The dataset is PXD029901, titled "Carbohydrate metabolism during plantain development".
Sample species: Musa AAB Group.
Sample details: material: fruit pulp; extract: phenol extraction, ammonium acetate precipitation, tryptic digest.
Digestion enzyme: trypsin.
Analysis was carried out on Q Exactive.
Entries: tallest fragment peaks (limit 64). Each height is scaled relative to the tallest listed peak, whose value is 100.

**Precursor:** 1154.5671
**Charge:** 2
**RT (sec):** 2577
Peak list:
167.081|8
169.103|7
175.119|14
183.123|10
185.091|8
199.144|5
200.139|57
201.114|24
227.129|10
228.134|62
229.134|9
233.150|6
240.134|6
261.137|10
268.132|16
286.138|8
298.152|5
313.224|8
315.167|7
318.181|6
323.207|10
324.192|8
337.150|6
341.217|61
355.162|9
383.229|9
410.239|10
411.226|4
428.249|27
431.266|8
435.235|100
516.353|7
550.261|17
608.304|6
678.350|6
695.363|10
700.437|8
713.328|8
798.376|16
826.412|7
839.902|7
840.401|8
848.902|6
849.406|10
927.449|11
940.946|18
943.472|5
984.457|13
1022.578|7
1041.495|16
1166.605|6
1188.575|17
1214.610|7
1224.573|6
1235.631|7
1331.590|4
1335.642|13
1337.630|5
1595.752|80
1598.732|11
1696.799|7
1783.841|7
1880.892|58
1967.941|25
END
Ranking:
1. NLLSPSTPYFFNTLYDPYR	very strong
Mods: none
Matched intensity: 76%
Bonds covered: 15 of 18
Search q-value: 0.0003
Observed mass: 2307.120 Da
Order not shown by the fragments: N1-L2, P8-Y9, P17-Y18
Marked peaks: 167.081 internal-SP-H2O; 175.119 y1; 185.091 internal-SP; 200.139 a2; 228.134 b2; 286.138 internal-PST; 313.224 a3; 323.207 b3-H2O; 324.192 b3-NH3; 341.217 b3; 410.239 b4-H2O; 411.226 b4-NH3; 428.249 b4; 435.235 y3; 550.261 y4; 695.363 b7-H2O; 713.328 y5; 798.376 y12(2+); 826.412 y6; 839.902 y13-H2O(2+); 840.401 y13-NH3(2+); 848.902 y13(2+); 849.406 y13(2+) 13C; 927.449 y7; 940.946 y15(2+); 984.457 y16(2+); 1041.495 y8; 1188.575 y9; 1335.642 y10; 1595.752 y12; 1696.799 y13; 1783.841 y14; 1880.892 y15; 1967.941 y16